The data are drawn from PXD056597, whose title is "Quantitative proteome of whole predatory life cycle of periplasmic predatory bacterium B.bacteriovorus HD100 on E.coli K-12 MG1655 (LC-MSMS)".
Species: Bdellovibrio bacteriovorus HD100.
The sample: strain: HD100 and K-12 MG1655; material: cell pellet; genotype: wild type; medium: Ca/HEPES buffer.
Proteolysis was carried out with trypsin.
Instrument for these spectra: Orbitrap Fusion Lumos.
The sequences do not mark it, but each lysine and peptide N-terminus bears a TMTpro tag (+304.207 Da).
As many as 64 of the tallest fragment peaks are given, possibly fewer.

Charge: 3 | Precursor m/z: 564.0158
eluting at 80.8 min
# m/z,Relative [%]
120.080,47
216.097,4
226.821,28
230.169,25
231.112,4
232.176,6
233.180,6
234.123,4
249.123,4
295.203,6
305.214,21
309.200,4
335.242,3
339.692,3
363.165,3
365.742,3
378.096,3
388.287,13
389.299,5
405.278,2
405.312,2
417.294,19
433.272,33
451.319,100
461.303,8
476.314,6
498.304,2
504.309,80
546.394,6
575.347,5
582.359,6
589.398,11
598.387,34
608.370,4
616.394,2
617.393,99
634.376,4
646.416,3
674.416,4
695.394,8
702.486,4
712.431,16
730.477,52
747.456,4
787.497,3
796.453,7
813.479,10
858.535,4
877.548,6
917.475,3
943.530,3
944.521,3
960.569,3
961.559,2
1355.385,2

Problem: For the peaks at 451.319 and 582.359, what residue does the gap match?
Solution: Spacing 131.040 -> methionine (M), residue mass 131.040.

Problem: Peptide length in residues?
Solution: Residue count: 10.

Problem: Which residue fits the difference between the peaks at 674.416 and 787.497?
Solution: The separation is 113.081, consistent with leucine or isoleucine (L/I) at residue mass 113.084.

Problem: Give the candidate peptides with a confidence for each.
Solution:
#1 AAQVLAHLMK (90%)

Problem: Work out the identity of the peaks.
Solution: 451.319 (y1), 305.214 (whole tag), 582.359 (y2), 575.347 (b3), 674.416 (b4), 858.535 (b6), 787.497 (b5), 646.416 (a4), 498.304 (b7(2+))
Apparently also in the isolation window: QAIIFTNFK/3 at m/z 564.01, with 504.309 (b2), 598.387 (y2), 617.393 (b3), 712.431 (y3), 730.477 (b4), 813.479 (y4), 877.548 (b5)